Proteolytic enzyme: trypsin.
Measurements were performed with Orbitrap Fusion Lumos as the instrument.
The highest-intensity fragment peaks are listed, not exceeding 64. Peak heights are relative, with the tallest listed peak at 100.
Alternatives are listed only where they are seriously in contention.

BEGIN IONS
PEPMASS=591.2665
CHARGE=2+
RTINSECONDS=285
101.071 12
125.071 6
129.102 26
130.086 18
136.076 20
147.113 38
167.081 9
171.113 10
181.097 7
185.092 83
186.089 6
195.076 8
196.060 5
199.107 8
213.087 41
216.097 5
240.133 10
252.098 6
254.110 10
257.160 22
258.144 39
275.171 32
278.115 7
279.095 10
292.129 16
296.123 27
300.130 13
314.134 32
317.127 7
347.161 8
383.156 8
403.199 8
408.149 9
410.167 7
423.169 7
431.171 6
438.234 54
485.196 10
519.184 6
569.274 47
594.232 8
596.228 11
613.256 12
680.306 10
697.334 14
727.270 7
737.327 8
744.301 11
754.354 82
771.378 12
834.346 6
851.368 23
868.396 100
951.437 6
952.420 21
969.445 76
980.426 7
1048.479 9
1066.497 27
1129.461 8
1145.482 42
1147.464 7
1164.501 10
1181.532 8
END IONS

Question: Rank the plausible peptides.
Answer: DPTNGQMYQK, 99%

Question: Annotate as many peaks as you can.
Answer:
imm(Q)	101.071
y1-H2O	129.102
y1-NH3	130.086
imm(Y)	136.076
y1	147.113
PT-CO internal	171.113
PT-H2O internal	181.097
a2	185.092
b2-H2O	195.076
PT internal	199.107
b2	213.087
TN internal	216.097
y2-H2O	257.160
y2-NH3	258.144
y2	275.171
YQ internal	292.129
b3-H2O	296.123
NGQ internal	300.130
b3	314.134
GQM internal	317.127
b4-H2O	410.167
QMY internal	423.169
NGQM internal	431.171
y3	438.234
b5	485.196
y4	569.274
b6-NH3	596.228
b6	613.256
y5-NH3	680.306
y5	697.334
b7-NH3	727.270
y6-NH3	737.327
b7	744.301
y6	754.354
y7-NH3	851.368
y7	868.396
y8-H2O	951.437
y8-NH3	952.420
y8	969.445
y9-H2O	1048.479
y9	1066.497

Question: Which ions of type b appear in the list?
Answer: b2, b3, b5, b6 and b7.

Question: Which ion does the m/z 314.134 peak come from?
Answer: That peak, m/z 314.134, is b3: the first 3 residues (DPT), charge 1+.

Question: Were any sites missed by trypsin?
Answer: Zero.